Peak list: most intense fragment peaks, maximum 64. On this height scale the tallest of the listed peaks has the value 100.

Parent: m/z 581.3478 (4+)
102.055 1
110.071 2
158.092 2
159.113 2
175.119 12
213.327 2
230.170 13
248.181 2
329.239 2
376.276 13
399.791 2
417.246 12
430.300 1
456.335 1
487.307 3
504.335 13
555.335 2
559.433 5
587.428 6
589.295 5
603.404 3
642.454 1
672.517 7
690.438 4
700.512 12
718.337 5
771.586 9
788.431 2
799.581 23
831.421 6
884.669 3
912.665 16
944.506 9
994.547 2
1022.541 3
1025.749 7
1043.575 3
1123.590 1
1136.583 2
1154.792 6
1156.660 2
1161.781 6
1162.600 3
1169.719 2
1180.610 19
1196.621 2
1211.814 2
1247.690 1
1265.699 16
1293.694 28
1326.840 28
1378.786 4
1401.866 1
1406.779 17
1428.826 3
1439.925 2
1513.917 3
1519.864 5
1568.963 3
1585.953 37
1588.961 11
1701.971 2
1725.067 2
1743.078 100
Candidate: (+229.16)-C(+57.02)RIEPHTGLLLLSVQK(+229.16)
Chance of being right: 0.99
Modified residues: a TMT 6/10/11-plex tag on the N-terminus, carbamidomethylation on C1 and a TMT 6/10/11-plex tag on K16
Formula: C98[13C]8H182N26[15N]2O27S
Precursor error: -1.6 ppm
Matched intensity: 30%
Cleavages seen: 12 of 15
Labelled peaks:
imm. E	102.055
imm. H	110.071
intact tag	230.170
y1	376.276
y2-NH3	487.307
y2	504.335
y13^3+	555.335
y3	603.404
y4	690.438
b4	788.431
a6	994.547
b6	1022.541
b7	1123.590
b8-H2O	1162.600
b8	1180.610
a9	1265.699
b9	1293.694
a10	1378.786
b10	1406.779
b11	1519.864
b13-H2O	1701.971

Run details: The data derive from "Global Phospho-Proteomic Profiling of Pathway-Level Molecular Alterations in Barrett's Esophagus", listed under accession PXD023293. This sample is of Homo sapiens origin. Conditions of this sample: material: esophageal biopsy; multiplexed: Barrett's esophagus, paired adjacent normal and non-Barrett's control biopsies. The peptides result from digestion with trypsin. The peptides were measured on Q Exactive HF-X. The peak lists were processed by MaxQuant, which moves fragments of known charge to their 1+ m/z.